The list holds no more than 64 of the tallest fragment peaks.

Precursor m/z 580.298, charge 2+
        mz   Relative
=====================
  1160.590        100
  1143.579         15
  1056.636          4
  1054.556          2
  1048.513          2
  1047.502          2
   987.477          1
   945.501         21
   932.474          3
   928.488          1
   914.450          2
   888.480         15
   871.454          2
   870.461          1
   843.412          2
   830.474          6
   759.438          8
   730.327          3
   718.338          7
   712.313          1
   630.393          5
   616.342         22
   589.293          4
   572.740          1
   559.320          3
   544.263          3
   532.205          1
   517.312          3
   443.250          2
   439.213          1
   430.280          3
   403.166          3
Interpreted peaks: 616.342 y6 | 945.501 y8 | 830.474 y7 | 430.280 y4 | 559.320 y5 | 544.263 b4 | 730.327 b6 | 914.450 b8 | 843.412 b7 | 712.313 b6-H2O
First choice: DVDK[+86.0368]GELAAR [fairly confident]
Modifications: hydroxyisobutyrylation on K4
Molecular formula: C48H82N14O19
Monoisotopic mass: 1158.5881 Da
Share of listed intensity explained: 26%
Cleavages seen: 7 of 9
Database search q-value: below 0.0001
Protein: Retinol dehydrogenase 11 (Rdh11, Q9QYF1)
Position in protein: 71-80
Taxon: Mus musculus
Neutral mass: 1158.581 Da
Order not shown by the fragments: D1-V2, A9-R10

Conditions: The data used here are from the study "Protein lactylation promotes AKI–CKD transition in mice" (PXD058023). Organism(s): Mus musculus. Conditions of this sample: material: kidney. The proteins underwent trypsin digestion. Note that the instrument was timsTOF Pro. Charge deconvolution was applied to those fragments whose charge was readable.